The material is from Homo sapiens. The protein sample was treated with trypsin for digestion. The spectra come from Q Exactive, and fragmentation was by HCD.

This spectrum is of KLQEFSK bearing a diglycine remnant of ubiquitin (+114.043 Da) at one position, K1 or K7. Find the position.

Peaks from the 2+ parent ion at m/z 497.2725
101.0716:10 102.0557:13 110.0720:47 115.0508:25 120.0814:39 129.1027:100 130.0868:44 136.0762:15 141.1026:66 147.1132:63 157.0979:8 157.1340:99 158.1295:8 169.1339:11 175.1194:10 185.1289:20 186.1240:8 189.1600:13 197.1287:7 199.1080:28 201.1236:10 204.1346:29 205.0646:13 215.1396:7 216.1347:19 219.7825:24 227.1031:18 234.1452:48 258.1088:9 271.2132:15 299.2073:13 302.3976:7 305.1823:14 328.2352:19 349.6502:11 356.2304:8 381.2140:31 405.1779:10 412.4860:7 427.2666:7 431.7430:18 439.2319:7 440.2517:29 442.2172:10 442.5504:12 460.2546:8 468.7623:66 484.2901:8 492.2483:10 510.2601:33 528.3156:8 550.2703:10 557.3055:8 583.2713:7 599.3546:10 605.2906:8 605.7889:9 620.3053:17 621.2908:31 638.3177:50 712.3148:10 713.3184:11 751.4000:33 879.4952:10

With the modification on K1 there is a fit to y1 at 147.1132, y2 at 234.1452 and y5 at 638.3177; with it on K7 there is not. The modification is placed on K1, which gives K[+114.0429]LQEFSK.

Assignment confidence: 0.99
Peak labels:
m/z 147.11: y1
m/z 234.15: y2
m/z 381.21: y3
m/z 510.26: y4
m/z 638.32: y5
m/z 751.40: y6
m/z 356.23: b2
m/z 484.29: b3
m/z 129.10: y1-H2O
m/z 130.09: y1-NH3
m/z 216.13: y2-H2O
m/z 492.25: y4-H2O
m/z 620.31: y5-H2O
m/z 621.29: y5-NH3
m/z 328.24: a2
m/z 405.18: QEF internal
m/z 101.07: Imm-Q
m/z 102.06: Imm-E
m/z 120.08: Imm-F